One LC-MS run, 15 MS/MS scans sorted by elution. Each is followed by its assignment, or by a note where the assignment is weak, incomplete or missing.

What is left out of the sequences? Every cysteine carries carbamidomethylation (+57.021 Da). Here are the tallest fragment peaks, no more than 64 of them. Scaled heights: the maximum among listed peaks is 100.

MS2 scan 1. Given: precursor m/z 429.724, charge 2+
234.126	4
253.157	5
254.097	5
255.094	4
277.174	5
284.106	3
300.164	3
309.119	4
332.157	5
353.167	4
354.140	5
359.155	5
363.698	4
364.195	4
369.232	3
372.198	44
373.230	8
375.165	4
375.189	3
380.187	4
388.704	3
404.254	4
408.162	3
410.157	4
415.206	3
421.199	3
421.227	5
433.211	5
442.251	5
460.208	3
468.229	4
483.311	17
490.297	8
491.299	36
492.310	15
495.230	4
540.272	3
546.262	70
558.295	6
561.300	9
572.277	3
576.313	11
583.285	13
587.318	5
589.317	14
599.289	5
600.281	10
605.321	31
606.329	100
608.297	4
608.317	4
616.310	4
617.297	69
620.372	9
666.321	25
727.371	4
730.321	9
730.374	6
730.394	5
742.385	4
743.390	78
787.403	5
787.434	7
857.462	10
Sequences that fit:
#1 AGLADGGAAR (90%)
Bond coverage: 4 of 9; Taxon: Caulobacter vibrioides; Neutral mass: 857.433 Da; Order not shown by the fragments: D5-R10
Assigned peaks:
ion	m/z
y3-NH3	300.164
y6	546.262
y7-H2O	599.289
y7-NH3	600.281
y7	617.297
b9-H2O	666.321
y8	730.394
y9	787.403

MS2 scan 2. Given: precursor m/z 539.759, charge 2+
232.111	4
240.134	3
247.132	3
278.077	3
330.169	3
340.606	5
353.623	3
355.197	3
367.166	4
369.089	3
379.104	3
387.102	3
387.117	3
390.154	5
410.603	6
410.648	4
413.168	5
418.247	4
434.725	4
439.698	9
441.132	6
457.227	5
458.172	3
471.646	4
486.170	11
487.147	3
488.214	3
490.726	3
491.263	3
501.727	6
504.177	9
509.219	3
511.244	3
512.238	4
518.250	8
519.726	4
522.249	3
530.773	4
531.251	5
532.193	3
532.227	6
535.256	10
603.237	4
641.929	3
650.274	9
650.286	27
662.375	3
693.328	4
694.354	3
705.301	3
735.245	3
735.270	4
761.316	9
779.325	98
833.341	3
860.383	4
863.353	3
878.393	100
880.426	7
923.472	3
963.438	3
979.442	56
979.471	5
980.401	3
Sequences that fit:
#1 VTVEDCVEK (99%)
Bond coverage: 5 of 8; Taxon: Caulobacter vibrioides; Neutral mass: 1077.503 Da; Order not shown by the fragments: C6-K9
Assigned peaks:
ion	m/z
internal TVE	330.169
y7 2+	439.698
internal VEDC	504.177
y4	535.256
y5	650.286
y6-H2O	761.316
y6	779.325
y7-H2O	860.383
y7	878.393
y8	979.442

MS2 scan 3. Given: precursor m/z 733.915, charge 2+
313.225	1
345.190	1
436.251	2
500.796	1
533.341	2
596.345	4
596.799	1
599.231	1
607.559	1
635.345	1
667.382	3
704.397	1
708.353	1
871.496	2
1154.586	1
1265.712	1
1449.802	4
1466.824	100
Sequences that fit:
#1 KALPADAPRPGAFR (60%)
Neutral mass: 1465.815 Da
Assigned peaks:
ion	m/z
b3	313.225
y8 2+	436.251
b6	596.345
b7	667.382
y8	871.496
parent	1466.824

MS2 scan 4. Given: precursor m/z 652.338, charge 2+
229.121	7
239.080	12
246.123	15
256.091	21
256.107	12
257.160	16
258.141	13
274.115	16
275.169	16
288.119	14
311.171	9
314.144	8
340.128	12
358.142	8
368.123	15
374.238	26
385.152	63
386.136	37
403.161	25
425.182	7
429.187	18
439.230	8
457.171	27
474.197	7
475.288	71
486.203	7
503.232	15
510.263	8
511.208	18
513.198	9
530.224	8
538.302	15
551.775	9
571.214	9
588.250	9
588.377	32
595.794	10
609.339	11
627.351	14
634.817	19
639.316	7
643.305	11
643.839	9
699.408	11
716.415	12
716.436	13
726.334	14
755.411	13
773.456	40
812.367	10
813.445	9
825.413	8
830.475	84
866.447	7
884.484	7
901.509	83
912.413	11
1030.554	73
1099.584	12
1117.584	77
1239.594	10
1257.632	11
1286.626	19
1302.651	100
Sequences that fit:
#1 WSEAGGQITVQK (99%)
Bond coverage: 10 of 11; Taxon: Caulobacter vibrioides; Neutral mass: 1302.661 Da; Order not shown by the fragments: Q11-K12
Assigned peaks:
ion	m/z
a2	246.123
b2-H2O	256.107
y2-H2O	257.160
y2-NH3	258.141
b2	274.115
y2	275.169
internal SEA	288.119
internal AGGQ	314.144
y3	374.238
b3-H2O	385.152
b3	403.161
b4	474.197
y4	475.288
b6	588.250
y5	588.377
y6-NH3	699.408
y6	716.436
y7	773.456
b8-NH3	812.367
y8-NH3	813.445
y8	830.475
y9-NH3	884.484
y9	901.509
b9-H2O	912.413
y10	1030.554
y11-H2O	1099.584
y11	1117.584

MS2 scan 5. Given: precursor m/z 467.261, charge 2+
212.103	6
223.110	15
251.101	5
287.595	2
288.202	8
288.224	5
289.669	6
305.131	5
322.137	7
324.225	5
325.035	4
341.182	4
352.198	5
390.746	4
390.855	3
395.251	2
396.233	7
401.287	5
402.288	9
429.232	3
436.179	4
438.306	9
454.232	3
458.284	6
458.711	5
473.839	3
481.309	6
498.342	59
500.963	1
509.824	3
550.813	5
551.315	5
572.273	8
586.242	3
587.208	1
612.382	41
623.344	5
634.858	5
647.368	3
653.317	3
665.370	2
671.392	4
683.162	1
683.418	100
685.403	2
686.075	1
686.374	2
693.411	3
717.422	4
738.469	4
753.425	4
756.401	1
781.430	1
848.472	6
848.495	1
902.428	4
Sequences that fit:
#1 SYANPLLR (99%)
Bond coverage: 5 of 7; Taxon: Caulobacter vibrioides; Neutral mass: 932.507 Da; Order not shown by the fragments: S1-Y2, L7-R8
Assigned peaks:
ion	m/z
internal NP	212.103
a2	223.110
b2	251.101
y2	288.202
b3	322.137
internal PLL	324.225
y3	401.287
b4	436.179
y4-NH3	481.309
y4	498.342
y5	612.382
y6	683.418

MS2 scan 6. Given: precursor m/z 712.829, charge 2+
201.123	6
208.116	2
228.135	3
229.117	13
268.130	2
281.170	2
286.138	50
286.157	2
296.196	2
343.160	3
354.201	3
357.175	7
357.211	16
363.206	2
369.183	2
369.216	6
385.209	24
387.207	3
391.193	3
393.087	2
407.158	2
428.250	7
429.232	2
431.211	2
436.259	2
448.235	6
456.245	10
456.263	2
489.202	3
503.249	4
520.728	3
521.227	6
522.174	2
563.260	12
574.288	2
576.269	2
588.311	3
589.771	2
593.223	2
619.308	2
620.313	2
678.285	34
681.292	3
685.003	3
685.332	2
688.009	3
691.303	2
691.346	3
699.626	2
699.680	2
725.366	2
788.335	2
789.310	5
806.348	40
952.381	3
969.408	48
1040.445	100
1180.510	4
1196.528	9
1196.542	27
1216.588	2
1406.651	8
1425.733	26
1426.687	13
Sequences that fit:
#1 DLGVAYQDDCIR (99%)
Bond coverage: 8 of 11; Taxon: Caulobacter vibrioides; Neutral mass: 1423.643 Da; Order not shown by the fragments: D1-L2, C10-R12
Assigned peaks:
ion	m/z
a2	201.123
internal GVA	228.135
b2	229.117
b3-H2O	268.130
b3	286.138
a4	357.211
b4	385.209
internal YQD	407.158
a5	428.250
y3-NH3	431.211
y3	448.235
b5	456.245
y8 2+	520.728
y4	563.260
y10-H2O 2+	589.771
b6	619.308
y5	678.285
y6-H2O	788.335
y6-NH3	789.310
y6	806.348
y7-NH3	952.381
y7	969.408
y8	1040.445
y10	1196.542

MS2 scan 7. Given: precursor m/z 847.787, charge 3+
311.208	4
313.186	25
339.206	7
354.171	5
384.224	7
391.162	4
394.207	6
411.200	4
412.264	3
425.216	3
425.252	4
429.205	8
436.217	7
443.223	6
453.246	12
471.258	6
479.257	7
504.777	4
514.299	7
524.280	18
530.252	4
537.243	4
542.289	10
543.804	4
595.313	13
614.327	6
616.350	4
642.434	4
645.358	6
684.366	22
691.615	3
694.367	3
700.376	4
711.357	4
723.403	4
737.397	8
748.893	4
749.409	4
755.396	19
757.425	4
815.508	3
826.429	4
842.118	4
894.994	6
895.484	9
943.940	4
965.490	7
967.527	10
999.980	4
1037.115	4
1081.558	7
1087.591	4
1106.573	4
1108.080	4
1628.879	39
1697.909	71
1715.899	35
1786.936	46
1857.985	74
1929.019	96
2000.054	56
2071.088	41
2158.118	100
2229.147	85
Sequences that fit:
#1 AGAIASAAAAASPATAPAPVGRPNPMPR (90%)
Bond coverage: 11 of 27; Taxon: Caulobacter vibrioides; Neutral mass: 2540.339 Da; Order not shown by the fragments: A1-I4, P13-A14, T15-R22, P23-R28
Assigned peaks:
ion	m/z
b4	313.186
b5	384.224
b6-H2O	453.246
b6	471.258
a7	514.299
b7-H2O	524.280
b7	542.289
b8-H2O	595.313
b9	684.366
y6	711.357
b10-H2O	737.397
b10	755.396
b11	826.429
parent-NH3 3+	842.118
b14	1081.558
y24-NH3 2+	1106.573
y16	1628.879
y17-H2O	1697.909
y17	1715.899
y18	1786.936
y19	1857.985
y20	1929.019
y21	2000.054
y22	2071.088
y23	2158.118
y24	2229.147

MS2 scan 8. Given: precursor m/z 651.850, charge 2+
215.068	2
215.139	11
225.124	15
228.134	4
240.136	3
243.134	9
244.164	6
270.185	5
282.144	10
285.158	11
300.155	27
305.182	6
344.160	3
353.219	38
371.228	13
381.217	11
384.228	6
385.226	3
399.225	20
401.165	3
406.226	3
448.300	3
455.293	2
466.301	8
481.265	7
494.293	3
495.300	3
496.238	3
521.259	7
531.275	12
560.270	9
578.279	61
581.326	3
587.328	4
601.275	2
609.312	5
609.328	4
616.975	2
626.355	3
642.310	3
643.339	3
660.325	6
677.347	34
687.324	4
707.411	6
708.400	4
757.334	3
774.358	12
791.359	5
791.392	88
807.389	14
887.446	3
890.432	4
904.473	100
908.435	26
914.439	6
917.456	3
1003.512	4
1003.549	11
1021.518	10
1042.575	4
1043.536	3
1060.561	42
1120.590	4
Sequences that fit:
#1 ELGVINVGDTTGK (99%)
Bond coverage: 10 of 12; Taxon: Caulobacter vibrioides; Neutral mass: 1301.685 Da; Order not shown by the fragments: T11-K13
Assigned peaks:
ion	m/z
a2	215.139
b2-H2O	225.124
internal IN	228.134
b2	243.134
b3-H2O	282.144
b3	300.155
y3	305.182
a4	371.228
b4-H2O	381.217
internal GVIN	384.228
b4	399.225
y4	406.226
b5-H2O	494.293
y5	521.259
y6-H2O	560.270
y6	578.279
y12 2+	587.328
b6-NH3	609.328
b6	626.355
parent-NH3 2+	643.339
y7-NH3	660.325
y7	677.347
b7-H2O	707.411
b7-NH3	708.400
y8-NH3	774.358
y8	791.392
y9-NH3	887.446
y9	904.473
y10	1003.549
y11-NH3	1043.536
y11	1060.561

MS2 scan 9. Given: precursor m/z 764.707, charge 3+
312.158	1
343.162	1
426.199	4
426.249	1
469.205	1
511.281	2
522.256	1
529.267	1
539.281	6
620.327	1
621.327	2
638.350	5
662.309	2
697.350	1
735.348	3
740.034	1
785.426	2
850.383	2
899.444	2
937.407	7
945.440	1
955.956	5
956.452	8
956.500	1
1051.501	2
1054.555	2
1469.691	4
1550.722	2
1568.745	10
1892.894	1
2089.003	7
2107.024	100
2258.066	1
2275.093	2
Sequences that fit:
#1 GQPVDNIVFGNTLSDDGHHAAK (90%)
Bond coverage: 9 of 21; Taxon: Caulobacter vibrioides; Neutral mass: 2291.099 Da; Order not shown by the fragments: G1-Q2, P3-V4, D5-I7, F9-L13, G17-H18, H19-K22
Assigned peaks:
ion	m/z
internal PVD	312.158
internal DNI	343.162
internal PVDN	426.199
y4	426.249
y9 2+	469.205
internal PVDNI	539.281
y6	620.327
internal PVDNIV	638.350
y7	735.348
y8	850.383
y9	937.407
y18 2+	955.956
y18 2+ M+1	956.452
y14	1469.691
y15-H2O	1550.722
y15	1568.745
y18-H2O	1892.894
y20-H2O	2089.003
y20	2107.024

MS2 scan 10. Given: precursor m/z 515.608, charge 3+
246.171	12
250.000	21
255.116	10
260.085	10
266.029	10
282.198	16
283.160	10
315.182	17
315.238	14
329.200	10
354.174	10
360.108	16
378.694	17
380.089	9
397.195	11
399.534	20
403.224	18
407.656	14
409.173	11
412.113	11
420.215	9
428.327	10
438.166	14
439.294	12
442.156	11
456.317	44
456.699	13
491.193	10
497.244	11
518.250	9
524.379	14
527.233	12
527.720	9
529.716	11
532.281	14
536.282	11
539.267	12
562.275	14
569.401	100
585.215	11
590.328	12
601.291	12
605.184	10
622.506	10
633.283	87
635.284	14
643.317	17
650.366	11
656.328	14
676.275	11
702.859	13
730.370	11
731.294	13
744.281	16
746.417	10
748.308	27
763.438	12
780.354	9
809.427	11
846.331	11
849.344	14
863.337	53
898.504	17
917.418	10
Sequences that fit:
#1 KTLLLIDDDDDLR (99%)
Bond coverage: 6 of 12; Taxon: Caulobacter vibrioides; Neutral mass: 1543.802 Da; Order not shown by the fragments: K1-L4, D10-R13
Assigned peaks:
ion	m/z
a3	315.238
b4-NH3	439.294
b4	456.317
y4	518.250
b5	569.401
y5	633.283
y6	748.308
y7	863.337

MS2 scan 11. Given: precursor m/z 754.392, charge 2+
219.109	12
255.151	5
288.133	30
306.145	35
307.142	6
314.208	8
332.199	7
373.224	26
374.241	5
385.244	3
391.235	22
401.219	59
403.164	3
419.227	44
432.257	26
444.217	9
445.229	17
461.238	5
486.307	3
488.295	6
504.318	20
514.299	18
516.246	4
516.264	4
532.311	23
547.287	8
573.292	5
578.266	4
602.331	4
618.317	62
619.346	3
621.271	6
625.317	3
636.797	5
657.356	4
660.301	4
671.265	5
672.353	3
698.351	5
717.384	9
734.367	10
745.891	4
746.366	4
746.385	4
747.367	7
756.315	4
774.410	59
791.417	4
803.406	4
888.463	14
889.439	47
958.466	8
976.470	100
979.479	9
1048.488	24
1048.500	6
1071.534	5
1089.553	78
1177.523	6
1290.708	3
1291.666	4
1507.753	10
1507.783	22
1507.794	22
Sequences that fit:
#1 FASIISDGVADGSIR (99%)
Bond coverage: 10 of 14; Taxon: Caulobacter vibrioides; Neutral mass: 1506.769 Da; Order not shown by the fragments: F1-A2, G12-R15
Assigned peaks:
ion	m/z
b2	219.109
b3-H2O	288.133
b3	306.145
internal SII	314.208
internal ASII	385.244
a4	391.235
b4-H2O	401.219
b4	419.227
y4	432.257
y9 2+	445.229
a5	504.318
b5-H2O	514.299
b5	532.311
y5	547.287
y6	618.317
b6	619.346
y14-NH3 2+	672.353
y7	717.384
b7	734.367
parent-NH3 2+	745.891
y8	774.410
y9	889.439
y10-H2O	958.466
y10	976.470
y11-H2O	1071.534
y11	1089.553
parent	1507.783

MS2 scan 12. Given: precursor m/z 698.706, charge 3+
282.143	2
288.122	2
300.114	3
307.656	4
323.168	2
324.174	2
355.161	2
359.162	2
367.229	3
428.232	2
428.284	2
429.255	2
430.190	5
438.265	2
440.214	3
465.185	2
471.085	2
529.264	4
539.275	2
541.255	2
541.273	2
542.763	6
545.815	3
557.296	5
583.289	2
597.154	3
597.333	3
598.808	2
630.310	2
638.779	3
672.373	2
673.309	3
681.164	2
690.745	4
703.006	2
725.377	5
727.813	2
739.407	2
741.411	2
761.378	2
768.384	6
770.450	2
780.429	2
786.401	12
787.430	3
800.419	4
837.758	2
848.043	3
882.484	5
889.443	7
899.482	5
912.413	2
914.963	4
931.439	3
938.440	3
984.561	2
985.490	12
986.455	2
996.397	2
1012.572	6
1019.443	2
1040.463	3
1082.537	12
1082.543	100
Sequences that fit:
#1 GVLSAEAASILPPGAQQPTMR (90%)
Bond coverage: 5 of 20; Taxon: Caulobacter vibrioides; Neutral mass: 2093.096 Da; Order not shown by the fragments: G1-E6, A7-S9, P13-R21
Assigned peaks:
ion	m/z
internal SAE	288.122
y5-H2O 2+	307.656
b6	557.296
y14-NH3 2+	725.377
b9-H2O	768.384
b9	786.401
b10	899.482
y9	985.490
b11	1012.572
y10	1082.543

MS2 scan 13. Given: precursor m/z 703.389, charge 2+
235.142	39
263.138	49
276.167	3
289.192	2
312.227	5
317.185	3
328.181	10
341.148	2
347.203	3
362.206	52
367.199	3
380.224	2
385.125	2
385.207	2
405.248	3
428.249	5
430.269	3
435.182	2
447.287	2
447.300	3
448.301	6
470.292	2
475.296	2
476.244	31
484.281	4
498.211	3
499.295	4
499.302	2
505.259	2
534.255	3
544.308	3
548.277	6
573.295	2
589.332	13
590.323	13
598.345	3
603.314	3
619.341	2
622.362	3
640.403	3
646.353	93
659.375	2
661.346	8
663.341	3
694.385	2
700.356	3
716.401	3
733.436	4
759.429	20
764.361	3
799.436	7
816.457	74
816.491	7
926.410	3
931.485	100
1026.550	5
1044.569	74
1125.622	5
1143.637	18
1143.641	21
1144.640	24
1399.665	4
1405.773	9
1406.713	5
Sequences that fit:
#1 YVVLDGLGIEATR (99%)
Bond coverage: 10 of 12; Taxon: Caulobacter vibrioides; Neutral mass: 1404.763 Da; Order not shown by the fragments: Y1-V2, T12-R13
Assigned peaks:
ion	m/z
a2	235.142
b2	263.138
y2	276.167
internal VVL	312.227
y3	347.203
b3	362.206
y7 2+	380.224
internal VLDG	385.207
b4	475.296
y4	476.244
y5	589.332
b5	590.323
y6	646.353
parent-H2O 2+	694.385
y7	759.429
b8-H2O	799.436
y8	816.457
y9	931.485
y10-H2O	1026.550
y10	1044.569
y11-H2O	1125.622
y11	1143.637
y11 M+1	1144.640
parent	1405.773

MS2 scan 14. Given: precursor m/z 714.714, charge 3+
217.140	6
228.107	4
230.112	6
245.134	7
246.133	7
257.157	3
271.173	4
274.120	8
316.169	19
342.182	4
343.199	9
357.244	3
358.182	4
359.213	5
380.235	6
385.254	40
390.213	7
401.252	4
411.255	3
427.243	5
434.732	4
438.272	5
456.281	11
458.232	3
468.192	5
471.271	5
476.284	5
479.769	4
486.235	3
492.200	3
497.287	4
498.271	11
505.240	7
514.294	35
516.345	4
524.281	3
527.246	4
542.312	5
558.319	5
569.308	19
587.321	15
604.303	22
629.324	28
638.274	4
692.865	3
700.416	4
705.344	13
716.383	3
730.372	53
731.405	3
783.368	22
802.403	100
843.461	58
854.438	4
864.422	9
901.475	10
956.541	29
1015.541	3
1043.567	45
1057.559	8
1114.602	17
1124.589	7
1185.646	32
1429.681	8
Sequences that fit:
#1 LFVPNDLSAGAGVVPTVDQSR (90%)
Bond coverage: 8 of 20; Taxon: Caulobacter vibrioides; Neutral mass: 2141.120 Da; Order not shown by the fragments: L1-A9, G10-A11, G12-V13, Q19-R21
Assigned peaks:
ion	m/z
y3	390.213
y4	505.240
internal PNDLS	527.246
y5	604.303
y6	705.344
y7	802.403
y8	901.475
y10	1057.559
b12-H2O	1124.589
y12	1185.646
Looks chimeric with: LMAASLLTDEPLR, 2+, precursor 715.39. Ions: b2 245.134, b3 316.169, y3 385.254, y4 514.294, b6 587.321, y5 629.324, y6 730.372, y7 843.461, y8 956.541, y9 1043.567, y10 1114.602

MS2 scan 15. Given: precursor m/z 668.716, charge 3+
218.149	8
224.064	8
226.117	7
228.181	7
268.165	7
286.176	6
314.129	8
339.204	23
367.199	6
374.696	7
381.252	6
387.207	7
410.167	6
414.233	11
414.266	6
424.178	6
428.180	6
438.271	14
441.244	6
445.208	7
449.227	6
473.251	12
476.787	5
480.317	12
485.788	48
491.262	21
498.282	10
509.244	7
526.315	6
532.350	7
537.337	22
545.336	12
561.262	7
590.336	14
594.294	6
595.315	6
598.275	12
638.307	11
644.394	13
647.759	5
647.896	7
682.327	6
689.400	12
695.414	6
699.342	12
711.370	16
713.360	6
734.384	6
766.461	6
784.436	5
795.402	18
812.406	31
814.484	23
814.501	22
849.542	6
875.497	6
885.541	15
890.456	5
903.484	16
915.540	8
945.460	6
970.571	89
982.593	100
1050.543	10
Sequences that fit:
#1 ITAVGGPDTPIPAGIVVIDAK (90%)
Bond coverage: 9 of 20; Taxon: Caulobacter vibrioides; Neutral mass: 2003.126 Da; Order not shown by the fragments: I1-A3, V4-D8, P10-I11, G14-I15, V17-D19, A20-K21
Assigned peaks:
ion	m/z
y2	218.149
internal PAG	226.117
b3-H2O	268.165
b3	286.176
internal IPAG	339.204
internal PAGIV	438.271
internal PAGIVV	537.337
y5	545.336
y6	644.394
b8	711.370
b9	812.406
y8	814.501
y9	885.541
y10	982.593

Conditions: Material from Caulobacter vibrioides NA1000 was analysed. The study examines how Caulobacter vibrioides delivers copper to its aa3-type and cbb3-type cytochrome c oxidases, including the roles of the FixI ATPase, the PccA chaperone, CtaG and the outer membrane receptor TccA. Label-free proteomics compared whole-cell proteomes of wild type and Cu-trafficking or oxidase mutants, and of cells grown aerobically or microaerobically in PYE medium. Sample conditions: strain: NA1000; material: whole cells. Digestion enzyme: trypsin. The instrument in this experiment was timsTOF Pro.